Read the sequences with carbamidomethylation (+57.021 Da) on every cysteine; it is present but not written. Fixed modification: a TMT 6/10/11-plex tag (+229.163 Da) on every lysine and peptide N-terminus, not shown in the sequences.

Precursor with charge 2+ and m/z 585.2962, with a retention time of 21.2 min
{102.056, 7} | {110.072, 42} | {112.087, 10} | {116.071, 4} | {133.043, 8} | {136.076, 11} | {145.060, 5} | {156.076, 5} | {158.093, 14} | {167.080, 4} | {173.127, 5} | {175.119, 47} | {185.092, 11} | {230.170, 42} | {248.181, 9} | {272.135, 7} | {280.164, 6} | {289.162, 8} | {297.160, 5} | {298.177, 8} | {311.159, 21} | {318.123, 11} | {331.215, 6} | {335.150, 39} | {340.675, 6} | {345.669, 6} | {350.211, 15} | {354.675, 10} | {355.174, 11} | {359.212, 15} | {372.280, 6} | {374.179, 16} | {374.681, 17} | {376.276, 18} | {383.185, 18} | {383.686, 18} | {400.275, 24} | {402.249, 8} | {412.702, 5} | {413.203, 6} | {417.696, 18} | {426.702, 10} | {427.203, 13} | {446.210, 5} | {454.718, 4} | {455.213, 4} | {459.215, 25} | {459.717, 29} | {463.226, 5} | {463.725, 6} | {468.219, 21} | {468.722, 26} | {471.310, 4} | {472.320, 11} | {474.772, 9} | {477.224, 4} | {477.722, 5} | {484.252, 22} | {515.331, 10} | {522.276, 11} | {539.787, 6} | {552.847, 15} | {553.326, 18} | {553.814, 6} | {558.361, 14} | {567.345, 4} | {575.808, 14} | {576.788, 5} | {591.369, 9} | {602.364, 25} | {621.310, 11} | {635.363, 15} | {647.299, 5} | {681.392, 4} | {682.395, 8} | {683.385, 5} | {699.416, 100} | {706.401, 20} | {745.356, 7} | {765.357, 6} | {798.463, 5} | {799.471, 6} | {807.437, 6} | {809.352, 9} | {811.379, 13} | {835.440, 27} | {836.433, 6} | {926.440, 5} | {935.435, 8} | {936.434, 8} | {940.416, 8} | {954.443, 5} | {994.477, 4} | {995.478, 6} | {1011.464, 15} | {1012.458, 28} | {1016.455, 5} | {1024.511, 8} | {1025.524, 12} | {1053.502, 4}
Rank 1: EYLAECR
Match confidence: very strong
Modifications: only the fixed ones; Molecular formula: C47[13C]4H81N12[15N]O16S; Theoretical neutral mass: 1168.5749 Da; Precursor error: +2.5 ppm; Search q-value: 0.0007; Protein: Paternally-expressed gene 3 protein (Peg3, A0A8I5Y6D0); Order taken from the database: none
Fragment ions:
y1+ +R: 175.119
y2+ +C: 335.150
y6+: 811.379
b1+ +E: 359.212
b2+ +Y: 522.276
b3+ +L: 635.363
b4+ +A: 706.401
b5+ +E: 835.440
b6+ +C: 995.478
y1-NH3+: 158.093
y2-NH3+: 318.123
a1+: 331.215
precursor-NH3++: 576.788
Imm-E: 102.056
Imm-R-NH3: 112.087
Imm-C(cam): 133.043
Imm-Y: 136.076
whole tag: 230.170

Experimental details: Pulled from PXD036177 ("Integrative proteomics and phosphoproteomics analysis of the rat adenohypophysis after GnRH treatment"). The material is from Rattus norvegicus. Sample details: material: adenohypophysis; multiplexed conditions: negative control and GnRH (gonadorelin) treated. Proteins were proteolysed with trypsin. Which instrument and fragmentation? Q Exactive HF and HCD.